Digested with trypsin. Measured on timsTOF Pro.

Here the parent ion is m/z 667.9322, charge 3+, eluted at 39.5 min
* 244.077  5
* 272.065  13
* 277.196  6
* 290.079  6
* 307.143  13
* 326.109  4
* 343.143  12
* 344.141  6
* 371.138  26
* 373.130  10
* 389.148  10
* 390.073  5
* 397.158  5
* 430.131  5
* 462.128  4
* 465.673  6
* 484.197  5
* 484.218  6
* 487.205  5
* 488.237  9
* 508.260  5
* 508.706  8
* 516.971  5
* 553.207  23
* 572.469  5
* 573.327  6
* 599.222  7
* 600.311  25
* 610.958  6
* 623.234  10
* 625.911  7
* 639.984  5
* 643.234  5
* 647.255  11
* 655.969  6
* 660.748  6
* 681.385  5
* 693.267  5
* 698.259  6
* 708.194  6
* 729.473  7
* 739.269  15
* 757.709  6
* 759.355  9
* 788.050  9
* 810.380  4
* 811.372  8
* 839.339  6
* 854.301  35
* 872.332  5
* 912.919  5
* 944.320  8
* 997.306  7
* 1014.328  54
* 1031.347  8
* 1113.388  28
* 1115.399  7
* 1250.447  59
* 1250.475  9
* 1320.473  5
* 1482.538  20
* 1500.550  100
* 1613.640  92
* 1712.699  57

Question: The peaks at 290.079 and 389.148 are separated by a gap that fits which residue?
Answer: Gap 99.069: valine (V), residue mass 99.068.

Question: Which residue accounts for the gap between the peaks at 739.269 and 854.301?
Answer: The gap amounts to 115.032; the matching residue is aspartate (D) at residue mass 115.027.

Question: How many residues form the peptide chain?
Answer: Peptide length = 16 residues.

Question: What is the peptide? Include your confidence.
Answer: EC(+57.02)VLYSHVC(+57.02)DGEMDC(+57.02)K - confident

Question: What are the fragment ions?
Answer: 272.065 = b(2)-H2O, 290.079 = b(2), 307.143 = y(2), 371.138 = b(3)-H2O, 389.148 = b(3), 462.128 = int(C(+57.02)DGE), 484.197 = int(SHVC(+57.02)), 484.218 = b(4)-H2O, 553.207 = y(4), 739.269 = y(6), 854.301 = y(7), 997.306 = y(8)-NH3, 1014.328 = y(8), 1113.388 = y(9), 1250.447 = y(10), 1320.473 = y(11)-NH3, 1482.538 = y(12)-H2O, 1500.550 = y(12), 1613.640 = y(13), 1712.699 = y(14)